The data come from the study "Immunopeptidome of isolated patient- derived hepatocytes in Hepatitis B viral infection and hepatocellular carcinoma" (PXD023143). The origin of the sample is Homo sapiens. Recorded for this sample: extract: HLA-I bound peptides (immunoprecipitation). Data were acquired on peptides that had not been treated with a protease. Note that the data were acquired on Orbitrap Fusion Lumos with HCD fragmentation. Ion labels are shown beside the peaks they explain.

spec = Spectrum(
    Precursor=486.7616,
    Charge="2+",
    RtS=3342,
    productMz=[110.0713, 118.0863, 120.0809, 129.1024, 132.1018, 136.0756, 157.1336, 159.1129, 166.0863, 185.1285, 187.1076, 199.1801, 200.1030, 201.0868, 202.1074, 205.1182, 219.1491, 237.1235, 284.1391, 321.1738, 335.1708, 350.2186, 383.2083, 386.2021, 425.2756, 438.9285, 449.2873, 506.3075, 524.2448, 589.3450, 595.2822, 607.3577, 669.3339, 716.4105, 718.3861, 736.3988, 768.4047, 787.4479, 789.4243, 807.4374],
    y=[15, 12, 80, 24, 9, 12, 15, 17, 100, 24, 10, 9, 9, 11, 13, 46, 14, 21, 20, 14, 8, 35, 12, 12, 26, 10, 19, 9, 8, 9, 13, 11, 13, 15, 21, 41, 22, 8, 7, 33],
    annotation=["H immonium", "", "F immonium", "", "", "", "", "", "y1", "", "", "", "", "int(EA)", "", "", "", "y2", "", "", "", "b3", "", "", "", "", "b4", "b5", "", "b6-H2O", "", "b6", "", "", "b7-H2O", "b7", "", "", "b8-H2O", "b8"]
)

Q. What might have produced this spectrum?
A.
  LVHVGTEAF (99%)

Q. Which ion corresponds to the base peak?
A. The signal at m/z 166.0863 is annotated y1: the last residue (F), charge 1+.

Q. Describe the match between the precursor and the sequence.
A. We calculate m/z 486.7611, so the error is +1.0 ppm.

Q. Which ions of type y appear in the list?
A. y1 and y2.

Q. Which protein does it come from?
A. DNA excision repair protein ERCC-5 (ERCC5, P28715), residues 478 to 486.